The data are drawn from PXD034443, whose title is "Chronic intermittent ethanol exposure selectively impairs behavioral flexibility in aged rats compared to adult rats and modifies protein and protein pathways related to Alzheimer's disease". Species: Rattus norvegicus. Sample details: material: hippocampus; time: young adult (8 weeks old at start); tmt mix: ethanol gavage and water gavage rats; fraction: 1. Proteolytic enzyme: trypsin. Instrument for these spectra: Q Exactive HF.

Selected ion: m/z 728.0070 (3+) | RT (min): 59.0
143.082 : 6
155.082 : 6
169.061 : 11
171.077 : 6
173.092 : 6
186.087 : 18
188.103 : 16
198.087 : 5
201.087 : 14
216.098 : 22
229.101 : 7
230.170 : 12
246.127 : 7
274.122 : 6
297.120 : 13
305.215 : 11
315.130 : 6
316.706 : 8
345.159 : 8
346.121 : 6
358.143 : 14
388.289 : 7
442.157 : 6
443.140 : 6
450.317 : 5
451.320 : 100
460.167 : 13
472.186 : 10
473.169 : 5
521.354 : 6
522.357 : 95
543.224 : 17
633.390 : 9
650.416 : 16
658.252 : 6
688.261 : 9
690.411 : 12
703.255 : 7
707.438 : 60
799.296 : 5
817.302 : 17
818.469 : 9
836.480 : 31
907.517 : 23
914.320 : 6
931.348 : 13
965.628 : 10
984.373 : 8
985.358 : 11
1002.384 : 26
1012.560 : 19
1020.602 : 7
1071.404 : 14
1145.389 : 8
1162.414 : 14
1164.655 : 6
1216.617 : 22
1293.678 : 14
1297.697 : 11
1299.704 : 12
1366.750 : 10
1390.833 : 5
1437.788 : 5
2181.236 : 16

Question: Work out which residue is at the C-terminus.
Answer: K, that is, lysine.

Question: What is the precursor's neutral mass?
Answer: Neutral mass = 3 × (m/z − 1.00728) = 2180.999 Da.

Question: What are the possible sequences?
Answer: NTEDPMENAC[+57.0215]LAEGQAK[+304.2071]
Estimated confidence: 0.99
Lower-ranked matches: nothing close

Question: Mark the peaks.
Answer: 451.32 = y1+ | 522.36 = y2+ | 707.44 = y4+ | 836.48 = y5+ | 1002.38 = b9+ | 907.52 = y6+ | 216.10 = b2+ | 186.09 = internal-NA | 817.30 = b7+ | 543.22 = internal-PMENA | 188.10 = a2+ | 650.42 = y3+ | 1162.41 = b10+ | 358.14 = internal-PME | 201.09 = internal-AE | 297.12 = internal-ENA-H2O | 460.17 = b4+ | 931.35 = b8+ | 690.41 = y4-NH3+ | 305.22 = whole tag | 985.36 = b9-NH3+ | 472.19 = internal-PMEN | 633.39 = y3-NH3+ | 818.47 = y5-H2O+ | 688.26 = b6+ | 1145.39 = b10-NH3+ | 345.16 = internal-AC[+57.0215]L | 984.37 = b9-H2O+ | 246.13 = internal-C[+57.0215]L-CO | 703.26 = internal-PMENAC[+57.0215] | 1020.60 = y7+ | 229.10 = internal-PM | 442.16 = b4-H2O+ | 914.32 = b8-NH3+ | 443.14 = b4-NH3+ | 315.13 = internal-ENA | 173.09 = internal-AE-CO | 274.12 = internal-C[+57.0215]L | 198.09 = b2-H2O+ | 473.17 = internal-EDPM | 799.30 = b7-H2O+

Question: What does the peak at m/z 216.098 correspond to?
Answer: The signal at m/z 216.098 is annotated b2+: the first 2 residues (NT), charge 1+.

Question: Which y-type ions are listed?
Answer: y1, y2, y3, y4, y5, y6 and y7.